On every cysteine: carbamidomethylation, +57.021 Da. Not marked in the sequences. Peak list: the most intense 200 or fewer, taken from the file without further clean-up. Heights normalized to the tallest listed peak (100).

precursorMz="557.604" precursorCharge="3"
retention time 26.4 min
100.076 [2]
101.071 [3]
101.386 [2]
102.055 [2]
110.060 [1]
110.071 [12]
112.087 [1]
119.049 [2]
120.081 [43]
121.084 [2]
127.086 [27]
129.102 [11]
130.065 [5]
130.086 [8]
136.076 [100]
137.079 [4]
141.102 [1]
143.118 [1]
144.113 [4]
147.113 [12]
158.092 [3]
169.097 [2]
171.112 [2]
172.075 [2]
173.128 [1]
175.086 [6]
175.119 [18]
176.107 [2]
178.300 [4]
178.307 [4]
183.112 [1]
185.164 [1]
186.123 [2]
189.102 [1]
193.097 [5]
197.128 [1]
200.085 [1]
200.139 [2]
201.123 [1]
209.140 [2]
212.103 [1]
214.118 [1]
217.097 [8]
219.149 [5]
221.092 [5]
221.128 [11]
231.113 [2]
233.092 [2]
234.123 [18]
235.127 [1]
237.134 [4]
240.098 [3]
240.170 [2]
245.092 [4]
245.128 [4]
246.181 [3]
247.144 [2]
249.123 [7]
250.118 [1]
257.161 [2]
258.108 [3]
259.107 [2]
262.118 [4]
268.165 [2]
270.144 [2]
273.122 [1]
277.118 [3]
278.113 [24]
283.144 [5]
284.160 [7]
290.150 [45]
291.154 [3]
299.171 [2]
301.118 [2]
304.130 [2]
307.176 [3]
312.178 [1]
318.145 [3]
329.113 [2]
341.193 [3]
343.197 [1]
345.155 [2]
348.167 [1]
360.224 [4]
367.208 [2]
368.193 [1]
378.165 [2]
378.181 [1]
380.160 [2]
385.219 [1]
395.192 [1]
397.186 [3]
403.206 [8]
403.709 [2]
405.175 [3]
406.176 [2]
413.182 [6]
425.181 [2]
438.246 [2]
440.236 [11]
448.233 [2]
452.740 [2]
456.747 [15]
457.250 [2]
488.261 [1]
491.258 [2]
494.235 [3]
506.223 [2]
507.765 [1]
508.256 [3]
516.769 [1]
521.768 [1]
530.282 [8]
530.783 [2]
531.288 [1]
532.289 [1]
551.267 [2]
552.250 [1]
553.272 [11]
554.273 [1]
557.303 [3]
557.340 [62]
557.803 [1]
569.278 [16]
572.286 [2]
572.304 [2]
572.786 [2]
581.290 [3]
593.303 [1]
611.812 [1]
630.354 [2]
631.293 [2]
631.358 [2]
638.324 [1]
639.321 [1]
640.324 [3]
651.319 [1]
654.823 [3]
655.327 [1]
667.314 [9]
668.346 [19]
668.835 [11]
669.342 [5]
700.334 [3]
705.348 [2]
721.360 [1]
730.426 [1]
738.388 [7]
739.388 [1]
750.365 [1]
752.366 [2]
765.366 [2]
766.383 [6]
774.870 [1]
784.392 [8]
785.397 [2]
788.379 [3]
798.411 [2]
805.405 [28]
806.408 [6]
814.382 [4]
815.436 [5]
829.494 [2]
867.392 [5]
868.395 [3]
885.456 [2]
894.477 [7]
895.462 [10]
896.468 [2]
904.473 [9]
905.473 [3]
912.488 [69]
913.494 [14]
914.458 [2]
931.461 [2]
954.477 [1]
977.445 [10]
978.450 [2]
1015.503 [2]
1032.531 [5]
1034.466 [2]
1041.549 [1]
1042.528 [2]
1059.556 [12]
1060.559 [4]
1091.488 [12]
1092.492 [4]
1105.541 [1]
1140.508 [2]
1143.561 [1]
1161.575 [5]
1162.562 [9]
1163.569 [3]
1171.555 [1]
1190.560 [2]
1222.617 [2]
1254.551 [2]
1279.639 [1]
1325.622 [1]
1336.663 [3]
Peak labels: 101.071 imm(Q), 102.055 imm(E), 110.071 imm(H), 112.087 imm(R-NH3), 120.081 imm(F), 121.084 imm(F) isotope, 158.092 y1-NH3, 175.119 y1, 234.123 a2, 235.127 a2 isotope, 240.098 internal EGA-H2O, 245.092 b2-NH3, 258.108 internal EGA, 262.118 b2, 312.178 y2, 345.155 b3-H2O, 378.165 internal TFE, 403.206 y7++, 403.709 y7++ isotope, 405.175 internal FEQ, 406.176 internal FEQ isotope, 440.236 y4, 452.740 y8++, 494.235 internal EQVH, 506.223 internal TFEQ, 507.765 y9-H2O++, 508.256 y9-NH3++, 516.769 y9++, 551.267 y5-H2O, 552.250 y5-NH3, 569.278 y5, 572.286 y10-H2O++, 572.786 y10-H2O++ isotope, 581.290 y10++, 651.319 y6-NH3, 654.823 y11++, 655.327 y11++ isotope, 668.346 y6, 705.348 y12++, 788.379 y7-NH3, 805.405 y7, 806.408 y7 isotope, 904.473 y8, 905.473 y8 isotope, 1015.503 y9-NH3, 1032.531 y9, 1143.561 y10-H2O, 1161.575 y10
Candidate sequences: {"NFTFEQVHVEGAHR": "confident"}
Chemical formula: C74H107N23O22 | Calculated monoisotopic mass: 1669.7961 Da | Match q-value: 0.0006 | Source protein: NADH dehydrogenase [ubiquinone] 1 alpha subcomplex subunit 9, mitochondrial (O3P69_008447, A0AAW0SLR9) | Location: 140-153 | Taxon: Scylla paramamosain

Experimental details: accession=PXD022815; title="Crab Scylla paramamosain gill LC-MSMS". This one is from Scylla paramamosain. Enzyme: trypsin. How were the spectra acquired? On Orbitrap Fusion Lumos, using HCD.